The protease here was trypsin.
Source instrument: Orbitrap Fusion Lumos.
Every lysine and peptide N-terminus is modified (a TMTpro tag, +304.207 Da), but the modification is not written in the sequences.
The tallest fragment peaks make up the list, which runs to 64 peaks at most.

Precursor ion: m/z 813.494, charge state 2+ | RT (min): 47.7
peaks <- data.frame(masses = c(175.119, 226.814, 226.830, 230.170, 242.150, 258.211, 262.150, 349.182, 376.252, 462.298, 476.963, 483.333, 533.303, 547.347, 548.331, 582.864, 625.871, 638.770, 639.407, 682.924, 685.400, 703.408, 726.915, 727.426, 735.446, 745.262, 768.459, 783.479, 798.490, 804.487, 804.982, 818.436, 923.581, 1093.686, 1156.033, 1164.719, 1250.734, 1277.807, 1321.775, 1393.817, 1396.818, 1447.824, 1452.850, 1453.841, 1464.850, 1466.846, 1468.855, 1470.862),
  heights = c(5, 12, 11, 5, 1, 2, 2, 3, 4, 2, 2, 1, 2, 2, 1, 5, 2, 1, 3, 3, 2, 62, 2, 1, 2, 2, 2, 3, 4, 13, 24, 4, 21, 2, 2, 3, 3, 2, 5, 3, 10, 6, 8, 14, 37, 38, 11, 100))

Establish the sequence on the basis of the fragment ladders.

The precursor ion (m/z 813.494, charge 2+) has a neutral mass of 1624.973 Da.

In the y series, reading runs from the C-terminus and begins at water plus a proton (19.018):
y1 175.119: +156.101 = R
y2 262.150: +87.031 = S
y3 349.182: +87.032 = S
y5 533.303: +184.121 = possibly A + L/I
y7 703.408: +170.105 = possibly A + V, or G + L/I
y8 818.436: +115.028 = D
y9 1250.734: +432.298 = K(+304.21)
Last y ion to whole peptide (MH+): 375.25 = A with the terminal +304.21

With a proton (1.007) as the starting point, the b ladder from the N-terminus reads:
b1 376.252: +375.245 = A with the terminal +304.21
b3 923.581: +547.329 = possibly D + K(+304.21)
b5 1093.686: +170.105 = possibly A + V, or G + L/I
b6 1164.719: +71.033 = A
b7 1277.807: +113.088 = L/I
Remainder from the last b ion to MH+ minus water: 330.16 = a gap, not read here

These steps get as far as AKD(170.105 Da)ALSSR, leaving the gaps open. Read L as L or I.

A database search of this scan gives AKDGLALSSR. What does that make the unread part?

- GL: calculated 170.106, observed 170.105
The whole peptide comes to 1624.976 Da, against 1624.973 measured.

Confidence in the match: 99%
Peak assignments:
y1 175.119
internal GLA 242.150
y2 262.150
y3 349.182
b1 376.252
y5 533.303
b5^2+ 547.347
b6^2+ 582.864
y9^2+ 625.871
b7^2+ 639.407
b8^2+ 682.924
y7-H2O 685.400
y7 703.408
precursor-H2O^2+ 804.487
precursor-NH3^2+ 804.982
y8 818.436
b3 923.581
b5 1093.686
b6 1164.719
y9 1250.734
b7 1277.807